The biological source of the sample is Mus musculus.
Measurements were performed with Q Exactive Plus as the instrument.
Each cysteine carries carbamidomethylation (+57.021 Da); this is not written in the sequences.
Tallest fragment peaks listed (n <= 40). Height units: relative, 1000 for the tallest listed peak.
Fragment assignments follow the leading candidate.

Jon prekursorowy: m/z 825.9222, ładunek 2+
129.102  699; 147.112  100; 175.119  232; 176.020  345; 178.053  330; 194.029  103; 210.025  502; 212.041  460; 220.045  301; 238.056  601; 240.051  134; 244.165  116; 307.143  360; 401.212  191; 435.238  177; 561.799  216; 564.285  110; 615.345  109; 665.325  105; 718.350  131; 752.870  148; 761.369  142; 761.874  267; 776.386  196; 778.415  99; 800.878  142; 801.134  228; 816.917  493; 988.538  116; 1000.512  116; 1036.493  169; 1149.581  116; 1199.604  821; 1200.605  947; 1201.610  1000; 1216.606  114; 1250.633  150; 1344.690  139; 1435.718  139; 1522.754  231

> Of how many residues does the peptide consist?
Length: 15 residues.

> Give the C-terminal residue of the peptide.
K, that is, lysine.

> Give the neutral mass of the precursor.
Computed: 1649.830 Da. Method: (m/z − 1.00728) × 2.

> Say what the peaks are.
147.112  y1
307.143  y2
435.238  y3
564.285  y4
665.325  y5
778.415  y6
1036.493  y8
1149.581  y9
1250.633  y10
1435.718  y13
718.350  y13++
1522.754  y14
761.874  y14++
401.212  b5
615.345  b7
1216.606  b12
1344.690  b13
752.870  b14++
129.102  y1-H2O
761.369  y6-NH3
1199.604  b12-NH3
816.917  precursor-H2O++
1200.605  b12-NH3 M+1
1201.610  b12-NH3 M+2

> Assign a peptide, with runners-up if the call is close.
KSGGATIEELTEKCK
Posterior probability: 99%

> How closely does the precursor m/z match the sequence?
That is an error of +0.2 ppm, since the calculated m/z is 825.9220.